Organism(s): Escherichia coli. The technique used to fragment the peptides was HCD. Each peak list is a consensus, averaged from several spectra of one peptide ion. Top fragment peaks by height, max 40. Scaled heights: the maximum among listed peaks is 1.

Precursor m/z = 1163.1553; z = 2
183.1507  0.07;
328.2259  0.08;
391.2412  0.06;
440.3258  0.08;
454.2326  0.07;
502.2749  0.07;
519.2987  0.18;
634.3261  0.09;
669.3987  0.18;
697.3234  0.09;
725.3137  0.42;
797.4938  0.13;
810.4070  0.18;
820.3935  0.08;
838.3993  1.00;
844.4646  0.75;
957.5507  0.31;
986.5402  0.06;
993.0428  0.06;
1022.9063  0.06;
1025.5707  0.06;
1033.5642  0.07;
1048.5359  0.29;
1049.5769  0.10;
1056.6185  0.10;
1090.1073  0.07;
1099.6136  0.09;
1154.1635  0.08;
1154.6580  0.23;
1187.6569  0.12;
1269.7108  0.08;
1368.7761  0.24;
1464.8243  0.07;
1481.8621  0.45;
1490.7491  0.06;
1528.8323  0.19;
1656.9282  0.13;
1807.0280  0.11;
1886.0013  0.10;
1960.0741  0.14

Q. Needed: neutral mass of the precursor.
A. Multiplying (m/z − 1.00728) by 2 gives a neutral mass of 2324.296 Da.

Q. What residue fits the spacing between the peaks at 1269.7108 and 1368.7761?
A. Delta = 99.0653; match: valine (V) (residue mass 99.0684).

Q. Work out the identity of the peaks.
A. {"391.24": "y3", "440.33": "b4", "454.23": "PLDQ internal", "502.27": "y4-NH3", "519.30": "y4", "634.33": "y5", "669.40": "b6", "797.49": "b7", "844.46": "y7", "957.55": "y8", "993.04": "y18++", "1025.57": "b10", "1033.56": "b19++", "1049.58": "y19++", "1056.62": "y9", "1090.11": "b20++", "1154.16": "p-H2O++", "1154.66": "p-NH3++", "1187.66": "y10", "1269.71": "b12", "1368.78": "b13", "1464.82": "b14-NH3", "1481.86": "b14", "1528.83": "y14", "1656.93": "y15", "1807.03": "b17", "1886.00": "y17"}

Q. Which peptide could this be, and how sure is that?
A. KVLVNDKGGNLMVLPLDQMLK - very strong, 99%

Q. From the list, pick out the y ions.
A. y3, y4, y5, y7, y8, y9, y10, y14, y15, y17, y18 and y19.

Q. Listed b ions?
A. b4, b6, b7, b10, b12, b13, b14, b17, b19 and b20.

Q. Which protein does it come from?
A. Modulator of FtsH protease HflK (hflK, P0ABC7), residues 340 to 360.

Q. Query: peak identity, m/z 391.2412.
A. You are looking at y3 at m/z 391.2412, which corresponds to the last 3 residues (MLK), charge 1+.